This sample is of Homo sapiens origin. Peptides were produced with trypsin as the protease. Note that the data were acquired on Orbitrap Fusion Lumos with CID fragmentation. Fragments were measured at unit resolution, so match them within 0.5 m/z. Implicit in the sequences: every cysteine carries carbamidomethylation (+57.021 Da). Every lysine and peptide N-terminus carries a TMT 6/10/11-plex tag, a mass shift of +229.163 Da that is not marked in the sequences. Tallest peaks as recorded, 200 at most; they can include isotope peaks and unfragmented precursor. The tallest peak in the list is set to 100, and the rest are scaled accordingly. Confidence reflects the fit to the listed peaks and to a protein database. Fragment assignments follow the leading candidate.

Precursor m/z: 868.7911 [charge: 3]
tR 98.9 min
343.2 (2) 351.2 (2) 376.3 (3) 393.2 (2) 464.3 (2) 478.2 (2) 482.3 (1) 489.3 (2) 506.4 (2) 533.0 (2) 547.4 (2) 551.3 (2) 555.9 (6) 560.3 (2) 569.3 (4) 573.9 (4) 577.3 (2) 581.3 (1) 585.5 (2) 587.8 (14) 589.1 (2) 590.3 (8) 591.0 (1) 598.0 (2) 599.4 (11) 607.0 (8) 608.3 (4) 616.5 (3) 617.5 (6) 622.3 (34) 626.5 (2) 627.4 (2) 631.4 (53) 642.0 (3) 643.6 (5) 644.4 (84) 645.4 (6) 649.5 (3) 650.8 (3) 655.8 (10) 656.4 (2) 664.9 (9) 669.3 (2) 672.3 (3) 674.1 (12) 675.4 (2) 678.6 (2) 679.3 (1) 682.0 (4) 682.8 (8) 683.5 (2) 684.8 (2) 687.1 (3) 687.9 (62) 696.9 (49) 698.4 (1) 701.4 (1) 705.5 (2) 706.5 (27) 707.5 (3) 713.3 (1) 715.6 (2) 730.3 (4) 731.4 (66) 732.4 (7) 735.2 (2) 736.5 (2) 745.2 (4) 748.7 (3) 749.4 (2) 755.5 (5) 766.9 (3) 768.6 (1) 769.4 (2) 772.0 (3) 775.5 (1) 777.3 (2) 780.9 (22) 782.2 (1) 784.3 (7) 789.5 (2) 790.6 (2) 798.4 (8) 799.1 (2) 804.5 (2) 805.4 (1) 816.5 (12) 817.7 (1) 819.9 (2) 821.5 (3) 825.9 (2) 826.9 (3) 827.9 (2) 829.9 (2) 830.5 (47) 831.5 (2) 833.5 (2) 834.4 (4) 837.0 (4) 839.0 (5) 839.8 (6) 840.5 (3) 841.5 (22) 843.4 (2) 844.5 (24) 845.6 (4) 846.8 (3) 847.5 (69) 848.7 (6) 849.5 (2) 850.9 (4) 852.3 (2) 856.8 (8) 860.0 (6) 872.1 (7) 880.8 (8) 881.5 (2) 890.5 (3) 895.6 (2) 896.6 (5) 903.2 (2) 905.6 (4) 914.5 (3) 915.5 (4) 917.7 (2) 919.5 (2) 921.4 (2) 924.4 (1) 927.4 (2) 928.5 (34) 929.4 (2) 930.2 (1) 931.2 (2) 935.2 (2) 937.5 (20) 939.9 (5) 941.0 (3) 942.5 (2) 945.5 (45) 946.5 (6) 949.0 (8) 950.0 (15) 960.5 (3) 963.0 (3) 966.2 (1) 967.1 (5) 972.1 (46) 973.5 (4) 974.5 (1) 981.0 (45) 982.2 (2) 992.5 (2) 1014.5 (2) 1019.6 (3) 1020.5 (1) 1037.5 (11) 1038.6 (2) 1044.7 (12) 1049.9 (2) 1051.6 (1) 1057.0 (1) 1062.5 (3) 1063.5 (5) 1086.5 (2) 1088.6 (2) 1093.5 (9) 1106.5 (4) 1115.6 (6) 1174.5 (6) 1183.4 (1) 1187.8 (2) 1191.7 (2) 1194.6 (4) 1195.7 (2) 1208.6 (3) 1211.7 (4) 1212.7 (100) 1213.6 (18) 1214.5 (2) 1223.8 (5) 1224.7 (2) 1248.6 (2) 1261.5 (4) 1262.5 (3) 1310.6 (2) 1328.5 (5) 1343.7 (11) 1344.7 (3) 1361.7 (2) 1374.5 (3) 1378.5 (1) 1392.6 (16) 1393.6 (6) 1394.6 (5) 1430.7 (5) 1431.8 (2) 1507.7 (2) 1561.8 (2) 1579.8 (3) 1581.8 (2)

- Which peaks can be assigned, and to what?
  376.3 (y1), 506.4 (b2), 547.4 (y3), 577.3 (b3), 587.8 (b8^2), 631.4 (b9^2), 644.4 (y4), 645.4 (y4 isotope), 687.9 (b10-H2O^2), 696.9 (b10^2), 706.5 (b4), 707.5 (b4 isotope), 731.4 (y5), 732.4 (y5 isotope), 780.9 (b12^2), 830.5 (b13^2), 844.5 (y6), 845.6 (y6 isotope), 890.5 (b6), 928.5 (b15-H2O^2 or y7-NH3), 937.5 (b15^2), 945.5 (y7), 946.5 (y7 isotope), 950.0 (y16^2), 972.1 (b16-H2O^2), 981.0 (b16^2), 1019.6 (b7-H2O), 1020.5 (b7-H2O isotope), 1037.5 (b7), 1038.6 (b7 isotope), 1044.7 (y8), 1174.5 (b8), 1212.7 (y10), 1213.6 (y10 isotope), 1261.5 (b9), 1262.5 (b9 isotope), 1343.7 (y11), 1344.7 (y11 isotope), 1392.6 (b10), 1393.6 (b10 isotope), 1430.7 (y12), 1431.8 (y12 isotope)

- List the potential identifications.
    YIAEPSM(ox)HSMPAVTLSPNGK [very strong, 99%]

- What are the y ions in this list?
  y1, y3, y4, y5, y6, y7, y8, y10, y11, y12 and y16.